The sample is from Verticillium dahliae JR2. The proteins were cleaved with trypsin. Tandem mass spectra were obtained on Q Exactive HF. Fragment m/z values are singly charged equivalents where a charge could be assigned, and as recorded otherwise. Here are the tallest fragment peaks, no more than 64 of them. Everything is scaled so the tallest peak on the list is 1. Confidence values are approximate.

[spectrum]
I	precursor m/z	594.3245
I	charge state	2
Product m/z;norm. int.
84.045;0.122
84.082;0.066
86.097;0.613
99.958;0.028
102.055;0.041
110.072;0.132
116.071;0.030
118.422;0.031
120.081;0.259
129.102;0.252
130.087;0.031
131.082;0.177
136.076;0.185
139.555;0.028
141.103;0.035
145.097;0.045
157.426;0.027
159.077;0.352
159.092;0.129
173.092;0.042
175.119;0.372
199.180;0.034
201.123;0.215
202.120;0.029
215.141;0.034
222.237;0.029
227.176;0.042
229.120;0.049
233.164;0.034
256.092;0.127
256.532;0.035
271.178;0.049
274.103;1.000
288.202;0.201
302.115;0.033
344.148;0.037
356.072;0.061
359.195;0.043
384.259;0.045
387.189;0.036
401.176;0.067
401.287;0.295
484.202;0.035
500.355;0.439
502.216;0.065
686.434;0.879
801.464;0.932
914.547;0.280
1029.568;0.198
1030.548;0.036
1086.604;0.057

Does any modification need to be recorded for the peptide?
None.

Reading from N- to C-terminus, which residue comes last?
Arginine, R.

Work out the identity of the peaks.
{"175.119": "y1 +R", "288.202": "y2 +I", "401.287": "y3 +I", "500.355": "y4 +V", "686.434": "y5 +W", "801.464": "y6 +D", "914.547": "y7 +L", "1029.568": "y8 +D", "1086.604": "y9 +G", "159.077": "b2 +TG", "274.103": "b3 +D", "387.189": "b4 +L", "502.216": "b5 +D", "271.178": "y2-NH3", "384.259": "y3-NH3", "256.092": "b3-H2O", "484.202": "b5-H2O", "131.082": "a2", "359.195": "a4", "199.180": "int. II-CO", "201.123": "int. DL-CO", "227.176": "int. II", "229.120": "int. DL", "302.115": "int. DW", "344.148": "int. DLD", "86.097": "imm(L/I)", "159.092": "imm(W)"}

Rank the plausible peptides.
TGDLDWVIIR, probability 99%